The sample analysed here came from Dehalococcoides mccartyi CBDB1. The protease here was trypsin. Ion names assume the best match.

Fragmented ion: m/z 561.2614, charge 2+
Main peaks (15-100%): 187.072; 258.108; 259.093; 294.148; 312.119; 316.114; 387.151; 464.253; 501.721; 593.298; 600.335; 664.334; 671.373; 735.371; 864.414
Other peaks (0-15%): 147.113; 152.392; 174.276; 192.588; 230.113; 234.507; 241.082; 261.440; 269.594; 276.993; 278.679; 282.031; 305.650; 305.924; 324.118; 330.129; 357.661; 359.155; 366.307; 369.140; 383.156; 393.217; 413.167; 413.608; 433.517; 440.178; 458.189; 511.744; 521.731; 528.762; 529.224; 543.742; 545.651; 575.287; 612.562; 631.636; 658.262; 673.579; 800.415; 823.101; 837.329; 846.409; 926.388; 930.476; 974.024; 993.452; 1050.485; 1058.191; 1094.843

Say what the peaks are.
735.371 is y7, 664.334 is y6, 864.414 is y8, 593.298 is y5, 464.253 is y4, 258.108 is b3, 294.148 is y2, 600.335 is y6-CH4SO, 387.151 is b4, 316.114 is int(GEE), 671.373 is y7-CH4SO, 187.072 is int(GE), 259.093 is int(EE), 312.119 is int(EEA-H2O), 458.189 is b5, 147.113 is y1, 440.178 is b5-H2O, 393.217 is y3, 369.140 is b4-H2O, 1050.485 is y10, 800.415 is y8-CH4SO, 846.409 is y8-H2O, 330.129 is int(EEA), 993.452 is y9, 241.082 is int(EE-H2O), 575.287 is y5-H2O, 359.155 is a4, 230.113 is a3, 529.224 is b6, 658.262 is b7

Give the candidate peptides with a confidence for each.
1) AGEEAAEAVM[Oxidation]K 99%